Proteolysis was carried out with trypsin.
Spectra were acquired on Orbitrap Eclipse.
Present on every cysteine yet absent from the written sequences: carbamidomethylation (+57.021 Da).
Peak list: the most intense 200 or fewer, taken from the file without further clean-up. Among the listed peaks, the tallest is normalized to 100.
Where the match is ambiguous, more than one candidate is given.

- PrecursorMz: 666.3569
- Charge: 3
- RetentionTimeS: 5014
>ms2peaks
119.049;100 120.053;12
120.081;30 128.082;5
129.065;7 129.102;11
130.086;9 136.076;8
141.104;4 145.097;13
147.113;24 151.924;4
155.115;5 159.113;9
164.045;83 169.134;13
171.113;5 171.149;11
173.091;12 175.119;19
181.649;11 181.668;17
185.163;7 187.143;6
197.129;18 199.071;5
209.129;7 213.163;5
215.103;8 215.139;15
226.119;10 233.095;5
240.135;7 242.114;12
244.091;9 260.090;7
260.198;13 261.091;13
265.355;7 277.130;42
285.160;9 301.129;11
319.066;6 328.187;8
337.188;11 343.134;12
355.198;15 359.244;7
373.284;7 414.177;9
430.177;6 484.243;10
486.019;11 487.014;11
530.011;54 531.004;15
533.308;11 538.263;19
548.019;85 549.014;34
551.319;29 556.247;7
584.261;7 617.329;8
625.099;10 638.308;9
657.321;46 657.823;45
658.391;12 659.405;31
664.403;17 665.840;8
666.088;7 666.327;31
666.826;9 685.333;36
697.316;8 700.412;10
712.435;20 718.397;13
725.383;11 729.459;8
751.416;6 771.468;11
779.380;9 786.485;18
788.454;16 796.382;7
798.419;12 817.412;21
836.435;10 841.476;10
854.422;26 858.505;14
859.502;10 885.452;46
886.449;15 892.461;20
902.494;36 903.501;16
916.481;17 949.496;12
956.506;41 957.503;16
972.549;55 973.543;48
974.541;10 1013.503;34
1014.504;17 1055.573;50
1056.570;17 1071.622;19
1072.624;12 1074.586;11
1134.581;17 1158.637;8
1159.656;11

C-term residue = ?
Lysine (K).

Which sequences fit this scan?
- PVSAPVLSGDTANEGTQLIK, probability 0.99

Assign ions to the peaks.
956.51 y9-NH3, 902.49 y8, 659.41 y6, 551.32 b6, 147.11 y1, 892.46 y18-NH3^2, 197.13 b2, 664.40 b7, 903.50 y8 M+1, 957.50 y9-NH3 M+1, 788.45 y7, 355.20 b4, 169.13 a2, 260.20 y2, 337.19 b4-H2O, 533.31 b6-H2O, 1074.59 y10, 129.10 y1-H2O, 130.09 y1-NH3, 373.28 y3, 260.09 internal SGD, 187.14 y3^2

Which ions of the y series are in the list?
y1, y2, y3, y6, y7, y8 and y10.

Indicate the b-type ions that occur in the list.
b2, b4, b6 and b7.

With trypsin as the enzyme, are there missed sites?
The peptide contains none.

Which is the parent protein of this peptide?
RNA polymerase sigma factor (sigH, A0A0U0RH89), residues 20 to 39.